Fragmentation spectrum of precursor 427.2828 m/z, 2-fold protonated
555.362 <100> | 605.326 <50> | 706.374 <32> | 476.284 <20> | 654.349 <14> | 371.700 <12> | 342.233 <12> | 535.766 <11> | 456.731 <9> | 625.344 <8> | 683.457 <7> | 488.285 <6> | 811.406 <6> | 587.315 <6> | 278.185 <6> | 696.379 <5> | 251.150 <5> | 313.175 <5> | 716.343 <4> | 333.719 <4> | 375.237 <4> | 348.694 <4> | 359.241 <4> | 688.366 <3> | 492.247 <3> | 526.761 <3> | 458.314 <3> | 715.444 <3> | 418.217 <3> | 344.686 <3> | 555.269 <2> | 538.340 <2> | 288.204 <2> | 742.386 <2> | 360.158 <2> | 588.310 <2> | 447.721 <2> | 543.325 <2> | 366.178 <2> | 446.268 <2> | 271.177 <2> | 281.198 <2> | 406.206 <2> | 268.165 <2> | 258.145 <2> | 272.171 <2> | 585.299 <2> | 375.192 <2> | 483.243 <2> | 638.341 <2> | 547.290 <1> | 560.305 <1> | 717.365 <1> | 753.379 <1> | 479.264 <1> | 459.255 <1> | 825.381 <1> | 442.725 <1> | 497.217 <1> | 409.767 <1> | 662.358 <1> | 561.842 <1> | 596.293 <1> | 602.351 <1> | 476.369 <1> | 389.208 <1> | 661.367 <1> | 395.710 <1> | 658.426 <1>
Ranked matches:
  GLKPVAIR - secure
Formula: C39H72N12O9
Monoisotopic mass: 852.5545 Da
Source protein: Nucleoside diphosphate kinase (ndk, Q1D6I7)
Order taken from the database: G1-L2, I7-R8
Fragment ions: 288.20 -> y2 +IR; 359.24 -> y3 +A; 458.31 -> y4 +V; 555.36 -> y5 +P; 278.19 -> y5 2+; 683.46 -> y6 +K; 342.23 -> y6 2+; 271.18 -> y2-NH3; 538.34 -> y5-NH3; 333.72 -> y6-NH3 2+; 281.20 -> b3-H2O; 268.17 -> internal PVA
Another precursor seems to contribute: LVSATDAHLEAR/3 at m/z 428.23, with 488.29 -> y4; 625.34 -> y5; 696.38 -> y6; 811.41 -> y7

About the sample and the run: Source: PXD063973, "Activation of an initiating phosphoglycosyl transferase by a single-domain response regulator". The specimen is from Myxococcus xanthus DK 1622. Sample conditions: strain: DK1622 background; material: cells. Digestion of the proteins employed trypsin. Spectra from Orbitrap Exploris 480, fragmentation method HCD.